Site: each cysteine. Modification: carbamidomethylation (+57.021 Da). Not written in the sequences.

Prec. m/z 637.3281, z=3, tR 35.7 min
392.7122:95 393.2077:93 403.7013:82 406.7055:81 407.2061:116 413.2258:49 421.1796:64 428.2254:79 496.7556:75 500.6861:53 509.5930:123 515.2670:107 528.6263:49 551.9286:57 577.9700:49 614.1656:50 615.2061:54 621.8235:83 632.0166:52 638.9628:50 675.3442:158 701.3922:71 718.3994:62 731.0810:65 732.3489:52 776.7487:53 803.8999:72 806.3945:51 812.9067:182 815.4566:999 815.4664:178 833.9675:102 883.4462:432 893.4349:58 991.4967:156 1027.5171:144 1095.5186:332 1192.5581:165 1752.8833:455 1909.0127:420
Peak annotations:
* 718.3994 = y5
* 815.4566 = y6
* 1027.5171 = y8
* 675.3442 = b6
* 406.7055 = b7^2
* 883.4462 = b8
* 1095.5186 = b10
* 1192.5581 = b11
* 803.8999 = y13-NH3^2
* 421.1796 = internal HAPD
Proposed peptide: SAKPYQHAPDPPWIFR
Match probability: 90%
Could also be: nothing close
Mass error: -0.5 ppm | Share of listed intensity explained: 44% | Cleavages seen: 5 of 15 | Protein: Methylmalonyl-CoA mutase MeaA-like protein (CCNA_03177, A0A0H3CCK3) | Protein positions: 2-17 | Measured neutral mass: 1908.962 Da

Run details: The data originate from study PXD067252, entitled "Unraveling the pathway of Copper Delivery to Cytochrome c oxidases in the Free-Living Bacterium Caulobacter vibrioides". Sample origin: Caulobacter vibrioides NA1000. Sample conditions: strain: NA1000; material: whole cells. The proteins had been digested by trypsin. MS instrument: timsTOF Pro.